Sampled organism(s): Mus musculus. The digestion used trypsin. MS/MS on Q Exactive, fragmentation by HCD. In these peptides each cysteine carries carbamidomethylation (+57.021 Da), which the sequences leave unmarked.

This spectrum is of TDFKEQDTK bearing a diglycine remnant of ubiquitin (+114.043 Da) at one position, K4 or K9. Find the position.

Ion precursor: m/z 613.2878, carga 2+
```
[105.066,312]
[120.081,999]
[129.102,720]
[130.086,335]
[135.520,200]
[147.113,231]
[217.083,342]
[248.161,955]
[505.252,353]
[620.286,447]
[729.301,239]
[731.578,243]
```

It is K4, and not K9, that fits y1 at 147.113, y2 at 248.161 and y5 at 620.286. The site turns out to be K4: TDFK(+114.04)EQDTK.

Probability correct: 99%
Peak identities:
120.081  immonium F
129.102  y1-H2O
130.086  y1-NH3
147.113  y1
217.083  b2
248.161  y2
505.252  y7++
620.286  y5